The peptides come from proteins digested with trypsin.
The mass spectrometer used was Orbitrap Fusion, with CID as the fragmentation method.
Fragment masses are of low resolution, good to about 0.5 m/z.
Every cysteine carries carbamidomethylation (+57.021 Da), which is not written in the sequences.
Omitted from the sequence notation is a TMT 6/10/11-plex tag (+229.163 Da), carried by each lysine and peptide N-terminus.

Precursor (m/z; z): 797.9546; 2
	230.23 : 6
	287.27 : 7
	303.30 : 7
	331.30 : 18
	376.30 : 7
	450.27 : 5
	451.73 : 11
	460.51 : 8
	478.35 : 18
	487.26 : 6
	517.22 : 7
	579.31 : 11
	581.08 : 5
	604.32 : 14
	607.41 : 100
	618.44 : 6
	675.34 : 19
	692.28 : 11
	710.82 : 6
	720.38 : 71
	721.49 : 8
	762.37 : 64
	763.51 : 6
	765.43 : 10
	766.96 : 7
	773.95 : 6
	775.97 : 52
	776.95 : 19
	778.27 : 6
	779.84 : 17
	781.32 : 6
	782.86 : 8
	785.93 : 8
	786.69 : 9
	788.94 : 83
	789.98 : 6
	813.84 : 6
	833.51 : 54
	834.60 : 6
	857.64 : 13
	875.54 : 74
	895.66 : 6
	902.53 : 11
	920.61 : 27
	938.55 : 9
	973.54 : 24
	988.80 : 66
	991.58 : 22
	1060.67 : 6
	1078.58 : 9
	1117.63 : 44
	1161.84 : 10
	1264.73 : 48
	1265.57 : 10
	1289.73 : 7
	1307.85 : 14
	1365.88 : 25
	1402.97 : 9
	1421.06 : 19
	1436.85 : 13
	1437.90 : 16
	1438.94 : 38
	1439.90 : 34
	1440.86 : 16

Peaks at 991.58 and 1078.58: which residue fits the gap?
The distance between the peaks is 87.00, which fits the residue mass of serine (S), 87.03.

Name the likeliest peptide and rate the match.
TFEILSASTQLR, almost certain, 99%

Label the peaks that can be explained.
303.30 is a1, 331.30 is b1, 450.27 is a2, 478.35 is b2, 517.22 is y4, 579.31 is a3, 604.32 is y5, 607.41 is b3, 675.34 is y6, 720.38 is b4, 721.49 is b4 isotope, 762.37 is y7, 763.51 is y7 isotope, 788.94 is prec-H2O^2, 833.51 is b5, 834.60 is b5 isotope, 875.54 is y8, 902.53 is b6-H2O, 920.61 is b6, 973.54 is b7-H2O, 988.80 is y9, 991.58 is b7, 1060.67 is b8-H2O, 1078.58 is b8, 1117.63 is y10, 1264.73 is y11, 1265.57 is y11 isotope, 1289.73 is b10-H2O, 1307.85 is b10

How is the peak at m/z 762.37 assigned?
The ion at m/z 762.37 is y7, corresponding to the last 7 residues (SASTQLR), charge 1+.

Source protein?
Glycine C-acetyltransferase (PAPYR_2308, A0ABQ8UQ35), residues 286 to 297.

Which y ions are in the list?
y4, y5, y6, y7, y8, y9, y10 and y11.